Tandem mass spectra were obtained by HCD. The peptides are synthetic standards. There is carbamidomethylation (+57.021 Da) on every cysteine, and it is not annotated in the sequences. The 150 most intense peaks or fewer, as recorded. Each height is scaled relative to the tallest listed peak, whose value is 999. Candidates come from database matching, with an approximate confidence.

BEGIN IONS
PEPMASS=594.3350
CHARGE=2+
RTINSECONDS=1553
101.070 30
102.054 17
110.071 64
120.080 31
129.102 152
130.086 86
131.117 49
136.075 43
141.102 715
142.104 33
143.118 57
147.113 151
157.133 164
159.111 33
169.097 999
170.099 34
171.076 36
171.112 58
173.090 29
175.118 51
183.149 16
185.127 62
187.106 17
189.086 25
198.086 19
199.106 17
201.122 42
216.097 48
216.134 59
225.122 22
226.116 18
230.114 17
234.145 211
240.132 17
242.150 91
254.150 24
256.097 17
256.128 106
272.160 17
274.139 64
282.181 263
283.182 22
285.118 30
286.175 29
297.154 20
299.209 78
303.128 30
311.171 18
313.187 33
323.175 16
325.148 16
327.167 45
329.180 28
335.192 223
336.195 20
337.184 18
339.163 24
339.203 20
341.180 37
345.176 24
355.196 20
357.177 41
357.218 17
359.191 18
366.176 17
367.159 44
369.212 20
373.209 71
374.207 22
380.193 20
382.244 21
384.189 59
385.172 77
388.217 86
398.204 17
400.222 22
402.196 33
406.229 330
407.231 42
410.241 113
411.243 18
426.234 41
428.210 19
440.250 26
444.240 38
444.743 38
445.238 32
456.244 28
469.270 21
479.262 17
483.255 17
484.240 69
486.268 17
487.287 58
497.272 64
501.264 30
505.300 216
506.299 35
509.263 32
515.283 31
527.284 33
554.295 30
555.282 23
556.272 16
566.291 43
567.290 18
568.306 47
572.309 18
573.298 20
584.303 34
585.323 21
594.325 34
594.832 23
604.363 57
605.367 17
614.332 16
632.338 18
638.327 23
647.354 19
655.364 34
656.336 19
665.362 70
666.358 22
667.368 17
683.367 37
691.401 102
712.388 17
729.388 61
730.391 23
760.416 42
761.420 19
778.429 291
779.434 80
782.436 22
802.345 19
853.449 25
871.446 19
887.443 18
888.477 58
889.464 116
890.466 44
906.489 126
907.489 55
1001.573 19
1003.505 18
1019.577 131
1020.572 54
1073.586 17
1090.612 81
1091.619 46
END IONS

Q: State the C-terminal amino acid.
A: Residue: lysine (K).

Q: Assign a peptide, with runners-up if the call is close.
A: PALQSSVVATSK, probability 0.99

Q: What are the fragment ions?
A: 169.097 (b2) | 141.102 (a2) | 406.229 (y4) | 778.429 (y8) | 282.181 (b3) | 335.192 (y3) | 505.300 (y5) | 234.145 (y2) | 157.133 (internal AL-CO) | 129.102 (y1-H2O) | 147.113 (y1) | 1019.577 (y10) | 906.489 (y9) | 889.464 (y9-NH3) | 410.241 (b4) | 256.128 (internal SSV-H2O) | 691.401 (y7) | 242.150 (internal LQ) | 388.217 (y4-H2O) | 130.086 (y1-NH3) | 1090.612 (y11) | 779.434 (y8 13C) | 373.209 (internal SSVV) | 665.362 (b7-H2O) | 274.139 (internal SSV) | 497.272 (b5) | 185.127 (internal AL) | 216.134 (y2-H2O) | 171.112 (internal VA) | 888.477 (y9-H2O) | 487.287 (y5-H2O) | 604.363 (y6) | 143.118 (internal VA-CO) | 907.489 (y9 13C) | 1020.572 (y10 13C) | 216.097 (internal QS) | 1091.619 (y11 13C) | 890.466 (y9-NH3 13C) | 566.291 (b6-H2O) | 760.416 (y8-H2O) | 407.231 (y4 13C) | 444.743 (y9-H2O++) | 683.367 (b7) | 171.076 (internal TS-H2O) | 506.299 (y5 13C) | 170.099 (b2 13C) | 584.303 (b6) | 313.187 (internal ALQ) | 142.104 (a2 13C) | 402.196 (internal QSSV) | 159.111 (internal SV-CO) | 285.118 (internal QSS-H2O) | 101.070 (Imm-Q) | 303.128 (internal QSS) | 286.175 (internal SVV) | 173.090 (internal AT) | 329.180 (internal LQS) | 189.086 (internal TS) | 254.150 (internal VAT-H2O) | 283.182 (b3 13C) | 782.436 (b8) | 400.222 (internal ALQS) | 382.244 (a4) | 585.323 (prec-H2O++) | 336.195 (y3 13C) | 198.086 (internal QS-H2O) | 1001.573 (y10-H2O) | 761.420 (y8-H2O 13C) | 567.290 (b6-H2O 13C) | 411.243 (b4 13C) | 311.171 (internal LQS-H2O) | 359.191 (internal VATS) | 272.160 (internal VAT) | 1073.586 (y11-NH3) | 187.106 (internal SV) | 479.262 (b5-H2O) | 605.367 (y6 13C)

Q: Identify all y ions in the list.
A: y1, y2, y3, y4, y5, y6, y7, y8, y9, y10 and y11.

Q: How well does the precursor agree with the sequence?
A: Calculated m/z: 594.3352; error: -0.3 ppm.

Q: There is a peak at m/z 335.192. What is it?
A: Peak at m/z 335.192, assigned y3: the last 3 residues (TSK), charge 1+.